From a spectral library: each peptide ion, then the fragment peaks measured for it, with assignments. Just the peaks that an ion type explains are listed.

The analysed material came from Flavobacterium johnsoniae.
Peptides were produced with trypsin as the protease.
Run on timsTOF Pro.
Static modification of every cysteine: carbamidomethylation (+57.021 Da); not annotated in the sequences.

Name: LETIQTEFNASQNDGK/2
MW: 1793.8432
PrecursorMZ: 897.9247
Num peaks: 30
319.161 32 y3
326.169 62 b3-H2O
344.178 115 b3
439.257 55 b4-H2O
543.246 30 y5-H2O
561.260 34 y5
567.312 114 b5-H2O
585.323 101 b5
648.296 181 y6
668.364 20 b6-H2O
686.367 73 b6
701.312 41 y7-H2O
768.346 31 y14-NH3^2
776.867 21 y14^2
797.406 72 b7-H2O
815.371 42 y8-H2O
815.410 135 b7
833.379 147 y8
944.474 16 b8-H2O
962.428 23 y9-H2O
980.441 111 y9
1092.454 21 y10-NH3
1109.482 69 y10
1147.562 60 b10
1210.541 31 y11
1321.559 25 y12-NH3
1338.595 220 y12
1344.634 23 b12-H2O
1552.734 14 y14
1794.855 999 precursor
Estimated probability: 0.99

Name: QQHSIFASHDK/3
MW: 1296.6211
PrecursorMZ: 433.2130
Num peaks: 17
262.143 394 y2
296.133 999 internal ASH
376.173 611 b3-H2O
377.155 427 b3-NH3
399.199 749 y3
411.162 250 internal ASHD
463.211 414 b4-H2O
464.190 572 b4-NH3
468.224 269 y4-H2O
481.209 493 b4
486.226 769 y4
539.257 197 y5-H2O
557.262 730 y5
577.274 776 b5-NH3
686.322 867 y6-H2O
704.336 992 y6
817.419 256 y7
Estimated probability: 0.99